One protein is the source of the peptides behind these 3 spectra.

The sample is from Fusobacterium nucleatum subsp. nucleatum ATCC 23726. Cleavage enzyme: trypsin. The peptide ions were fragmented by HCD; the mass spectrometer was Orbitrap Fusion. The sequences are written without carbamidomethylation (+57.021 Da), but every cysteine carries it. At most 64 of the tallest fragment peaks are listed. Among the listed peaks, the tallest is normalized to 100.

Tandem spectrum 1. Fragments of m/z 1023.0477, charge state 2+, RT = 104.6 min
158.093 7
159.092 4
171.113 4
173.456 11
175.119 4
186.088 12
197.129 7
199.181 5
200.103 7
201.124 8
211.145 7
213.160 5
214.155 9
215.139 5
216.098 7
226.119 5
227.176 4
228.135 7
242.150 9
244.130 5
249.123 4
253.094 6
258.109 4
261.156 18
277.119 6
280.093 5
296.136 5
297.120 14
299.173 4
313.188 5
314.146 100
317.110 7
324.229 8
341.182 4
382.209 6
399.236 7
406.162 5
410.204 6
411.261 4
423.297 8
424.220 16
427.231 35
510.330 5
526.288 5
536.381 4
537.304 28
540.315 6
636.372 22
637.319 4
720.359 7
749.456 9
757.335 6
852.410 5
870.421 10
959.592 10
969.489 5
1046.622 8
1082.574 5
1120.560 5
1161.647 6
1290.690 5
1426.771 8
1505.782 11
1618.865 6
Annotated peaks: 261.16: y2 | 424.22: y3 | 537.30: y4 | 636.37: y5 | 749.46: y6 | 959.59: y8 | 1046.62: y9 | 1161.65: y10 | 1290.69: y11 | 1505.78: y13 | 1618.87: y14 | 186.09: b2 | 314.15: b3 | 427.23: b4 | 540.32: b5 | 244.13: y2-NH3 | 296.14: b3-H2O | 297.12: b3-NH3 | 410.20: b4-NH3 | 158.09: a2 | 399.24: a4 | 199.18: int. II-CO | 200.10: int. AQ | 201.12: int. IS | 211.15: int. PL | 213.16: int. IV | 214.16: int. QI-CO | 216.10: int. SQ | 227.18: int. II | 242.15: int. QI | 258.11: int. QE | 313.19: int. AQI | 324.23: int. PLI | 411.26: int. SPLI | 423.30: int. PLIV | 536.38: int. PLIVL
Hits:
#1 NAQIISQEDSPLIVLYNK	0.99

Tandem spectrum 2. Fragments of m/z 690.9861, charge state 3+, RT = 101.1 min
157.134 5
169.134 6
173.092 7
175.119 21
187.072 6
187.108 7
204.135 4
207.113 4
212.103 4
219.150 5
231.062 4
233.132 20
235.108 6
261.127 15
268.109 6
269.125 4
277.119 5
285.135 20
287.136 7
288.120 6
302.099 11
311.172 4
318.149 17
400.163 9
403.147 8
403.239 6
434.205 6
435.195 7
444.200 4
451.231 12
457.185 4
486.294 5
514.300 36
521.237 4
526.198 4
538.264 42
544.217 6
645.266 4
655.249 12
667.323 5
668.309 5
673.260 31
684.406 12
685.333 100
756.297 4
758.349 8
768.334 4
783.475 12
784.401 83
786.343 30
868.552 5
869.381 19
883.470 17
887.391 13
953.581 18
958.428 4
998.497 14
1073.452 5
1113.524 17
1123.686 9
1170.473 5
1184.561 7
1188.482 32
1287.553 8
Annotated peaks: 175.12: y1 | 451.23: y3 | 538.26: y4 | 685.33: y5 | 784.40: y6 | 883.47: y7 | 998.50: y8 | 1113.52: y9 | 1184.56: y10 | 285.14: b2 | 400.16: b3 | 457.19: b4 | 544.22: b5 | 673.26: b6 | 786.34: b7 | 887.39: b8 | 444.20: b8++ | 958.43: b9 | 1073.45: b10 | 1188.48: b11 | 1287.55: b12 | 287.14: y2-NH3 | 434.21: y3-NH3 | 521.24: y4-NH3 | 667.32: y5-H2O | 668.31: y5-NH3 | 655.25: b6-H2O | 768.33: b7-H2O | 869.38: b8-H2O | 435.20: b8-H2O++ | 1170.47: b11-H2O | 758.35: b14-H2O++ | 645.27: a6 | 173.09: int. TA | 187.07: int. AD | 207.11: int. FS-CO | 231.06: int. DD | 235.11: int. FS | 277.12: int. FE | 288.12: int. TAD | 302.10: int. ADD | 403.15: int. TADD
Hits:
#1 FHDGSELTADDVVFSFER	0.99

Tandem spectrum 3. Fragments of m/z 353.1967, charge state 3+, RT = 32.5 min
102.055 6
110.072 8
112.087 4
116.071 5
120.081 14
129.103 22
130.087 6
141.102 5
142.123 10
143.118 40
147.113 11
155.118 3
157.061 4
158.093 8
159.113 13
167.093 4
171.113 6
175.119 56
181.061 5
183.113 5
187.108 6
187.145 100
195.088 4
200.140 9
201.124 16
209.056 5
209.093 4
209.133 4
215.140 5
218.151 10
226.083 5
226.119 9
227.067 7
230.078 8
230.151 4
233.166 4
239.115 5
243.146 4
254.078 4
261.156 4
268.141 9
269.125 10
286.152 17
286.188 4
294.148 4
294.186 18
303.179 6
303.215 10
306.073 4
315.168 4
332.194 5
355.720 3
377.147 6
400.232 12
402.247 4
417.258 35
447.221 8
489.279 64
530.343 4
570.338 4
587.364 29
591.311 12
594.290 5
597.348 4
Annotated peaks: 175.12: y1 | 303.22: y2 | 417.26: y3 | 209.13: y3++ | 530.34: y4 | 587.36: y5 | 294.19: y5++ | 158.09: y1-NH3 | 286.19: y2-NH3 | 400.23: y3-NH3 | 570.34: y5-NH3 | 226.08: b2-H2O | 227.07: b2-NH3 | 102.06: imm(E) | 112.09: imm(R-NH3)
Hits:
#1 NENIGINKR	0.99

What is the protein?
ABC transporter, substrate-binding protein, family 5 (HMPREF0397_0075, D5RA40).

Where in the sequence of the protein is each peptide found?
FHDGSELTADDVVFSFER (98-115), NAQIISQEDSPLIVLYNK (454-471), NENIGINKR (472-480).

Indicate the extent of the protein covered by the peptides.
45 of the 500 residues, or 9%.